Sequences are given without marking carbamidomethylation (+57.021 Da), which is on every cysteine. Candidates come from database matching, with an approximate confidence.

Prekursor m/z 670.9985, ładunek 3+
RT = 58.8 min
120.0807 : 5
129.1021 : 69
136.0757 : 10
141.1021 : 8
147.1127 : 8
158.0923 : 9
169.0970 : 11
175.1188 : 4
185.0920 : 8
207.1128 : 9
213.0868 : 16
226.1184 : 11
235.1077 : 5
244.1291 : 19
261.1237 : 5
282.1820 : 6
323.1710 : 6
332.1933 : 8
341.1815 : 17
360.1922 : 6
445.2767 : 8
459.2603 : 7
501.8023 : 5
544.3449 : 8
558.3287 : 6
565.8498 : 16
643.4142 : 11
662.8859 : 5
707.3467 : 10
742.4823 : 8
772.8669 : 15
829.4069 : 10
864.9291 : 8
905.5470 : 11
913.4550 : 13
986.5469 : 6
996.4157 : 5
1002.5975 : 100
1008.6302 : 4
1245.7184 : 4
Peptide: NAPALMAFTNPSTNSYRR
Match confidence: 90%
Other contenders: n/a
Modifications: none
Chemical formula: C86H135N27O27S
Calculated monoisotopic mass: 2009.9741 Da
Intensity explained: 17%
Protein match: Glutamine synthetase, type I (Ferpe_1870, H9UEH6)
Taxon: Fervidobacterium pennivorans
Order not fixed by the main ion series: N1-A2, A7-R17
Assignments: {"175.1188": "y1", "707.3467": "y12 2+", "772.8669": "y13 2+", "829.4069": "y14 2+", "864.9291": "y15 2+", "913.4550": "y16 2+", "158.0923": "a2", "120.0807": "imm. F", "136.0757": "imm. Y"}

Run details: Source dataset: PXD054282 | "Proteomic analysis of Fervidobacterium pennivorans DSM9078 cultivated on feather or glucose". Source species: Fervidobacterium pennivorans DSM 9078. The sample: strain: DSM 9078; genome: CP003260. Enzyme: trypsin. Tandem mass spectra were obtained on Orbitrap Exploris 480.